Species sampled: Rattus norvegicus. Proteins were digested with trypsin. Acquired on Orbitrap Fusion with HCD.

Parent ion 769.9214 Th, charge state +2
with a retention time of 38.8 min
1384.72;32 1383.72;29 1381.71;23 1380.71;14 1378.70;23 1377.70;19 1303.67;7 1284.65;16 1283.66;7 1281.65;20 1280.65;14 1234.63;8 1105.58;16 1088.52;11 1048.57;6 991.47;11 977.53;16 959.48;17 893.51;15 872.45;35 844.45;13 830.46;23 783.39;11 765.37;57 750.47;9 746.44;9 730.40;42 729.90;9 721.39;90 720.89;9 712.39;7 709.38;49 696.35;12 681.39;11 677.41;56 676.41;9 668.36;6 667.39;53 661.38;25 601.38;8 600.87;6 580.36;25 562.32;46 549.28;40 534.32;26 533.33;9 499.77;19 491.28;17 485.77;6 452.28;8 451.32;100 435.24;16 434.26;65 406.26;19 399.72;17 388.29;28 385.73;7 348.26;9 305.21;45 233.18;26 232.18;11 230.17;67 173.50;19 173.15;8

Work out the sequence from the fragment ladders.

Given a precursor m/z of 769.9214 and a charge of 2+, the neutral mass equals 1537.828 Da.

y ions: C-terminus first, starting mass water plus a proton (19.018):
y1 451.32: +432.30 = K(+304.21)
y2 580.36: +129.04 = E
y3 667.39: +87.03 = S
y4 830.46: +163.07 = Y
y5 977.53: +147.07 = F
y6 1048.57: +71.04 = A
y7 1105.58: +57.01 = G
Gap from the last y ion to MH+: 433.26 = E with the terminal +304.21

b fragments, read from the N-terminus, starting with one proton (1.007):
b1 434.26: +433.25 = E with the terminal +304.21
b2 491.28: +57.02 = G
b3 562.32: +71.04 = A
b4 709.38: +147.06 = F
b5 872.45: +163.07 = Y
b6 959.48: +87.03 = S
b7 1088.52: +129.04 = E
From the last b ion up to MH+ less water: 432.30 = K(+304.21)

The spectrum is assigned to [TMTpro]-EGAFYSEK[TMTpro], calculated mass 1537.827 Da.

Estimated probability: 99%
Peak identities: whole tag (305.21), a1 (406.26), b1 (434.26), y1 (451.32), b2 (491.28), a3 (534.32), b3 (562.32), y2 (580.36), y3 (667.39), a4 (681.39), b4 (709.38), y4 (830.46), a5 (844.45), b5 (872.45), b6 (959.48), y5 (977.53), y6 (1048.57), b7 (1088.52), y7 (1105.58)